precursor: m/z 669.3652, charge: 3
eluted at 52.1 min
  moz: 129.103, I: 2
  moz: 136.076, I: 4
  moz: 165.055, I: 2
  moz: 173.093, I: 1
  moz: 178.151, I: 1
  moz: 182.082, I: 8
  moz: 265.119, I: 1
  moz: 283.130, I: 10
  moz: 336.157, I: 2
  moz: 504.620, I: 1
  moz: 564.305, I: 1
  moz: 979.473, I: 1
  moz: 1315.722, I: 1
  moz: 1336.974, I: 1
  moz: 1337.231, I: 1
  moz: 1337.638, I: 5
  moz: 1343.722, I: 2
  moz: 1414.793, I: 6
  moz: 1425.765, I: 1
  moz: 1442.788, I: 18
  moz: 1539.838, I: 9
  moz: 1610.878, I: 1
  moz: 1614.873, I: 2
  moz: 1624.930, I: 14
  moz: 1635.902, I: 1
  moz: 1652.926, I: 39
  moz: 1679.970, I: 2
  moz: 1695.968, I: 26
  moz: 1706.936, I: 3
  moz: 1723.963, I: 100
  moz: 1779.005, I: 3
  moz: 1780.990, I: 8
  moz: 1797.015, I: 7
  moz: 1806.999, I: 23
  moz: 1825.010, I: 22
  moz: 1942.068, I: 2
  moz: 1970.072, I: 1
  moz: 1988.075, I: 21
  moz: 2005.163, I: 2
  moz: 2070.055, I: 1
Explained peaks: 182.082 [y1 +Y], 283.130 [y2 +T], 564.305 [y5 +PLA], 1343.722 [b11], 1442.788 [b12 +V], 1539.838 [b13 +P], 1652.926 [b14 +L], 1723.963 [b15 +A], 1825.010 [b16 +T], 265.119 [y2-H2O], 336.157 [y3-H2O], 1425.765 [b12-NH3], 1635.902 [b14-NH3], 1706.936 [b15-NH3], 1806.999 [b16-H2O], 1315.722 [a11], 1414.793 [a12], 1624.930 [a14], 1695.968 [a15], 1797.015 [a16], 173.093 [AT internal], 136.076 [imm. Y]
Rank 1: MFSRPFRKHGVVPLATY
Assignment confidence: 0.90
Chemical formula: C94H144N26O21S; Calculated monoisotopic mass: 2005.0720 Da; Matched intensity: 84%; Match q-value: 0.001; Organism: Homo sapiens; Measured neutral mass: 2005.074 Da; Residues the ladder does not order: M1-V11

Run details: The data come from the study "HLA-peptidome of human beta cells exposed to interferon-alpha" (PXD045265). Sample organism: Homo sapiens. Immunopeptidomics of the human ECN90 beta-cell line, resting or exposed to interferon-alpha, to see how the cytokine changes the HLA class I peptide repertoire. Only interferon-alpha-treated runs are present in this subset, with biological replicates split into odd and even HPLC fractions. HLA-I immunoprecipitation with W6/32 antibody, peptides eluted in 10% acetic acid, fractionated by RP-HPLC (odd/even pools), analysed on Ultimate 3000 RSLCnano with Fusion Lumos, C18 column, DDA, label-free. Take into account that no protease digestion was applied to these peptides.